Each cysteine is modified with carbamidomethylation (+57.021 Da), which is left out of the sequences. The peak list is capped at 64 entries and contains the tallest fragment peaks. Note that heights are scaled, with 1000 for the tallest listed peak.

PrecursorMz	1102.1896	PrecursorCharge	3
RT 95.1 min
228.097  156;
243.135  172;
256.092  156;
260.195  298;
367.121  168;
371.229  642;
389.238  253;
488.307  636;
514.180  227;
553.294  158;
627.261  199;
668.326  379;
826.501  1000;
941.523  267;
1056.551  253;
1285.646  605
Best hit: IEEDGTPVLNEDYASSAEVTQDDPQIVEIK
Probability correct: 90%
Competing matches: -
Modified residues: none
Calculated mass: 3303.5518 Da
Precursor error: -1.5 ppm
Explained intensity: 87%
Residues whose order the peaks leave open: I1-E2, E3-V19, T20-Q21, P24-I26, I29-K30
Annotated peaks:
260.195,y2
389.238,y3
488.307,y4
826.501,y7
941.523,y8
1056.551,y9
1285.646,y11
243.135,b2
371.229,y3-H2O
627.261,b6-H2O
553.294,int(PVLNE)
668.326,int(PVLNED)

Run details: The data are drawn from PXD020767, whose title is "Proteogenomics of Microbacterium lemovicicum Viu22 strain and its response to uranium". The sample material stems from Microbacterium sp. LEw-1055. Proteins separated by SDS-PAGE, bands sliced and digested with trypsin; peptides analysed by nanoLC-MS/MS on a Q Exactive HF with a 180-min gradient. Sample details: strain: Viu22. The proteins underwent trypsin digestion. Instrument for these spectra: Q Exactive HF.